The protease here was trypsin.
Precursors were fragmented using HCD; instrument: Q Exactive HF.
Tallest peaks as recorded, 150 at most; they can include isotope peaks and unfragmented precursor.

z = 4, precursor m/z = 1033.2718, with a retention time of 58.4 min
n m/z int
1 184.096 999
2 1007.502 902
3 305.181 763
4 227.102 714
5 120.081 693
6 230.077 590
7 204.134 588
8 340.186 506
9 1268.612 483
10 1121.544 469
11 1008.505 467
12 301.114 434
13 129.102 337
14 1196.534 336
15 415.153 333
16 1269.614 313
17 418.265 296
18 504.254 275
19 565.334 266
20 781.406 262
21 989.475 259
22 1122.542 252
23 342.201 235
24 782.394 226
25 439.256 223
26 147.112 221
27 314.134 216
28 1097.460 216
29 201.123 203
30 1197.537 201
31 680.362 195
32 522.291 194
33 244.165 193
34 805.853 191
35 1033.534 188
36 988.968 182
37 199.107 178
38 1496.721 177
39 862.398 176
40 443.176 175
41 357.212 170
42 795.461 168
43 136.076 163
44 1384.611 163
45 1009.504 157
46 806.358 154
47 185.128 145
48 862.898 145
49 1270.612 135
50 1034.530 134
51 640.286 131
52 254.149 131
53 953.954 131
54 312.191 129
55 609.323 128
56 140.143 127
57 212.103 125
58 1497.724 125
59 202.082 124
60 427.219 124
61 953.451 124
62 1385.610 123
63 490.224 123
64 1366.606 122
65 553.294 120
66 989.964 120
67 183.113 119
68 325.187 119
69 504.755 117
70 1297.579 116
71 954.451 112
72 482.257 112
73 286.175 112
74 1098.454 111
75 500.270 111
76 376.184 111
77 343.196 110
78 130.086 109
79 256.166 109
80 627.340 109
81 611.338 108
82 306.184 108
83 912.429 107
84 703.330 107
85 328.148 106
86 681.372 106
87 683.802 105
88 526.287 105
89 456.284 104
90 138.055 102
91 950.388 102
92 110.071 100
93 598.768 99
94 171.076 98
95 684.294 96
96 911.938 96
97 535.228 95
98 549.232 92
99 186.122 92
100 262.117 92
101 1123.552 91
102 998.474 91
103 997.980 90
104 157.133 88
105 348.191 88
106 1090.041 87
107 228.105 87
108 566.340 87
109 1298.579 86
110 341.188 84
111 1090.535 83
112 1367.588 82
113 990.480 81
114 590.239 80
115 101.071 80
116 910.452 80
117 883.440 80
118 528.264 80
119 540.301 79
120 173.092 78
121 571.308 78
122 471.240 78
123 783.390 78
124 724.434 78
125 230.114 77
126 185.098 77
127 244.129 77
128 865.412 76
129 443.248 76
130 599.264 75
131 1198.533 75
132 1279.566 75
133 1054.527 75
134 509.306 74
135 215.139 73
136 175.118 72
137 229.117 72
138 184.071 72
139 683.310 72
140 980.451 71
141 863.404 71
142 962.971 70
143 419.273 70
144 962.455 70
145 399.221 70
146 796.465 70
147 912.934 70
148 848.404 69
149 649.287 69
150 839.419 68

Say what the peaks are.
y_1 at 147.112 | y_2 at 204.134 | y_3 at 305.181 | y_4 at 418.265 | y_5 at 565.334 | y_6 at 680.362 | y_7 at 781.406 | y_8 at 910.452 | y_9 at 1007.502 | y_9++ at 504.254 | y_10 at 1121.544 | y_11 at 1268.612 | y_12 at 1496.721 | b_2 at 230.077 | b_3 at 301.114 | b_4 at 415.153 | b_9 at 950.388 | b_10 at 1097.460 | b_10++ at 549.232 | b_11 at 1196.534 | b_11++ at 598.768 | b_12 at 1297.579 | b_12++ at 649.287 | b_13 at 1384.611 | b_15++ at 805.853 | b_16++ at 862.398 | b_17++ at 911.938 | b_18++ at 962.455 | b_19++ at 997.980 | b_21++ at 1090.041 | y_1-H2O at 129.102 | y_1-NH3 at 130.086 | y_2-H2O at 186.122 | y_4-NH3++ at 201.123 | b_12-H2O at 1279.566 | b_12-H2O++ at 640.286 | b_13-H2O at 1366.606 | b_13-NH3 at 1367.588 | b_13-H2O++ at 683.802 | b_13-NH3++ at 684.294 | b_18-H2O++ at 953.451 | b_19-H2O++ at 988.968 | a_2 at 202.082 | AL-CO internal at 157.133 | TA internal at 173.092 | AL internal at 185.128 | PE-CO internal at 199.107 | NP internal at 212.103 | TL internal at 215.139 | PE internal at 227.102 | AGT internal at 230.114 | ALA internal at 256.166 | FN internal at 262.117 | TAL internal at 286.175 | SPE internal at 314.134 | PET internal at 328.148 | PEI internal at 340.186 | LK(+100.02) internal at 342.201 | IAGT internal at 343.196 | FVT internal at 348.191 | TALA internal at 357.212 | K(+100.02)F internal at 376.184 | SPEI internal at 427.219 | PEIV internal at 439.256 | PETD internal at 443.176 | TLK(+100.02) internal at 443.248 | GTLK(+100.02) internal at 500.270 | PEIVT internal at 540.301 | PEIVTA internal at 611.338 | PETHAF internal at 683.310 | PETDFL internal at 703.330 | Imm-H at 110.071 | Imm-F at 120.081 | PE internal isotope at 228.105 | y_3 isotope at 306.184 | PEI internal isotope at 341.188 | y_9++ isotope at 504.755 | y_5 isotope at 566.340 | b_11++ isotope at 599.264 | b_15++ isotope at 806.358 | b_16++ isotope at 862.898 | b_16++ 2nd isotope at 863.404 | b_18-H2O++ isotope at 953.954 | b_18-H2O++ 2nd isotope at 954.451 | b_19-H2O++ isotope at 989.475 | b_19++ isotope at 998.474 | y_9 isotope at 1008.505 | y_9 2nd isotope at 1009.504 | b_21++ isotope at 1090.535 | b_10 isotope at 1098.454 | y_10 isotope at 1122.542 | y_10 2nd isotope at 1123.552 | b_11 isotope at 1197.537 | b_11 2nd isotope at 1198.533 | y_11 isotope at 1269.614 | y_11 2nd isotope at 1270.612 | b_12 isotope at 1298.579 | b_13 isotope at 1385.610 | y_12 isotope at 1497.724

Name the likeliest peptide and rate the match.
NDANPETHAFVTSPEIVTALAIAGTLK(+100.02)FNPETDFLTGK (99%)

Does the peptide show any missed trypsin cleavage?
Zero missed sites.

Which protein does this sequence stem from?
Aconitate hydratase, mitochondrial (Aco2, Q99KI0), residues 480 to 517.